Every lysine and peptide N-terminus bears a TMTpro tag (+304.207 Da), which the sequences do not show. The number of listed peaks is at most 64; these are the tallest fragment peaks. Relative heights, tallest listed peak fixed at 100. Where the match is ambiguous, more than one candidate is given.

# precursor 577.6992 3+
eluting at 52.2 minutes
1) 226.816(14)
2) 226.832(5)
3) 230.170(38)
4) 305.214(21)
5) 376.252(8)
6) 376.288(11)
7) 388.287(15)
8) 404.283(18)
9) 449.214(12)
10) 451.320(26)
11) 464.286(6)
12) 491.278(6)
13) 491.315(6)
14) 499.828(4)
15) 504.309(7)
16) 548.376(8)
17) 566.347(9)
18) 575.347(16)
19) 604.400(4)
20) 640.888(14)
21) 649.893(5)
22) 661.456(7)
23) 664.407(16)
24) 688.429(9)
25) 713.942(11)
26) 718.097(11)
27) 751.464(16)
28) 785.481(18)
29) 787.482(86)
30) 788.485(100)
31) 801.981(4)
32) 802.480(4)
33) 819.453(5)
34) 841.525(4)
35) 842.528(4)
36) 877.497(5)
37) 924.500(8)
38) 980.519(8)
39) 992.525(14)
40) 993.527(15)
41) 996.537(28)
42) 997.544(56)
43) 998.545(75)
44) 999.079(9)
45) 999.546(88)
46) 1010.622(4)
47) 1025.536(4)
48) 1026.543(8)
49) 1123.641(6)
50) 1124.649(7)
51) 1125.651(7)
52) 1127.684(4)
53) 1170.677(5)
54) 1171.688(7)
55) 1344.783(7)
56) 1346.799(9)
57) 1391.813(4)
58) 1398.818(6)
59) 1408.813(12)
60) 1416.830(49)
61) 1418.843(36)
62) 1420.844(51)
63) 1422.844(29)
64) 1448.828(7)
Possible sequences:
* VSLEKDK - 0.90
PTMs: only the fixed ones
Calculated monoisotopic mass: 1730.0760 Da
Mass error: -0.1 ppm
Explained intensity: 12%
Bonds covered: 6 of 6
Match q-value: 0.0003
Marked peaks:
305.214	cleaved tag
376.288	a1
404.283	b1
451.320	y1
491.315	b2
499.828	y3^2
566.347	y2
604.400	b3
640.888	b6^2
664.407	y6^2
1127.684	y4

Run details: The proteins were cleaved with trypsin. The peptides were measured on Orbitrap Fusion Lumos.